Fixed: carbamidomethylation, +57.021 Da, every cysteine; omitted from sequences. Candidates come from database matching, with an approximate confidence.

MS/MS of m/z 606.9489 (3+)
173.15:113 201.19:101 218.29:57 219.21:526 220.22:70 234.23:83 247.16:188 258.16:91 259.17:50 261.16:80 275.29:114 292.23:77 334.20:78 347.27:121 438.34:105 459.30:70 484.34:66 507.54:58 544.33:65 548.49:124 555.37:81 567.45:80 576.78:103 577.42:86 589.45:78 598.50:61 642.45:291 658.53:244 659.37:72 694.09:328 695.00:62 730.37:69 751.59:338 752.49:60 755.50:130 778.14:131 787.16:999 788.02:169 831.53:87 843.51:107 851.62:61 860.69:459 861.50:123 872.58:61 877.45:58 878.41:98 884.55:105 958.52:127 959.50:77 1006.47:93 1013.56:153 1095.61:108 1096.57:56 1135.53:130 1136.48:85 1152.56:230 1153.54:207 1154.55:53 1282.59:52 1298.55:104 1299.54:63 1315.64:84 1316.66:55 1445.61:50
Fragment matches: 275.29 -> y(2); 438.34 -> y(3); 567.45 -> y(4); 843.51 -> y(6); 958.52 -> y(7); 1095.61 -> y(8); 548.49 -> y(8)²⁺; 1152.56 -> y(9); 576.78 -> y(9)²⁺; 1315.64 -> y(10); 658.53 -> y(10)²⁺; 694.09 -> y(11)²⁺; 751.59 -> y(12)²⁺; 787.16 -> y(13)²⁺; 860.69 -> y(14)²⁺; 247.16 -> b(2); 334.20 -> b(6)²⁺; 258.16 -> y(2)-NH3; 1135.53 -> y(9)-NH3; 778.14 -> y(13)-H2O²⁺; 851.62 -> y(14)-H2O²⁺; 219.21 -> a(2); 959.50 -> y(7)+i; 1096.57 -> y(8)+i; 1136.48 -> y(9)-NH3+i; 1153.54 -> y(9)+i; 1316.66 -> y(10)+i
Proposed peptides: {"VFADAYGHDFEEYKK": "confident"}
PTMs: none
Mass error: -0.7 ppm
Share of listed intensity explained: 62%
Observed mass: 1817.825 Da

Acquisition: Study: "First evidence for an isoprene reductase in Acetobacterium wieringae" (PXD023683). Experimental condition: organism: enrichment culture (Acetobacterium wieringae and Comamonas sp.); material: cells; medium: H2/bicarbonate minimal medium; treatment: isoprene; time: 10 days. Digestion enzyme: trypsin. Mass spectrometer: Orbitrap Fusion Lumos. Fragmentation method: HCD. MS2 resolution: low (0.5 m/z tolerance).